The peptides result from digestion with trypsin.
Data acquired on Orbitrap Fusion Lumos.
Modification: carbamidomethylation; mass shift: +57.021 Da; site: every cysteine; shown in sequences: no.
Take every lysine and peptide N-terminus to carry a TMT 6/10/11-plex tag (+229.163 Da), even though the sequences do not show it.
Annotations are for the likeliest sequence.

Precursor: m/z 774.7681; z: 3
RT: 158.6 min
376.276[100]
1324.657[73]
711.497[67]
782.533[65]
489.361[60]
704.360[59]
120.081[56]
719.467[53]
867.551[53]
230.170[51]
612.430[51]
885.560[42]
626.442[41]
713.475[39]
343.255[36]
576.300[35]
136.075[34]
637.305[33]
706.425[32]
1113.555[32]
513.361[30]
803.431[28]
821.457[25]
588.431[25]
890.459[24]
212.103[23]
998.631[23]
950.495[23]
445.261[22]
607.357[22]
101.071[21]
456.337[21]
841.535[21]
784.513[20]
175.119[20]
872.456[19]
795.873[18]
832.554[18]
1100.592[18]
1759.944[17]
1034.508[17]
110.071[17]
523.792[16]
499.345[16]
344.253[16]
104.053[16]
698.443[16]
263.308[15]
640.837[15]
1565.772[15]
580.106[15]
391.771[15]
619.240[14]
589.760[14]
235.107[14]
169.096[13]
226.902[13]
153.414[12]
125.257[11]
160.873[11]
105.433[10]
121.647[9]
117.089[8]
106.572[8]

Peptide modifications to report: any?
Modifications to report: none.

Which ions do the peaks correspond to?
y1 at 175.119, y5 at 607.357, y6 at 706.425, y7 at 821.457, y8 at 950.495, y9 at 1113.555, y11 at 1324.657, b1 at 343.255, b2 at 456.337, b3 at 513.361, b4 at 626.442, b5 at 713.475, b6 at 784.513, b7 at 885.560, b8 at 998.631, y7-H2O at 803.431, b7-H2O at 867.551, internal PNYED at 619.240, immonium F at 120.081, immonium Y at 136.075, cleaved tag at 230.170

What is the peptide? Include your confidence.
LIGLSATLPNYEDVATFLR
Confidence in the match: firm

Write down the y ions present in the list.
y1, y5, y6, y7, y8, y9 and y11.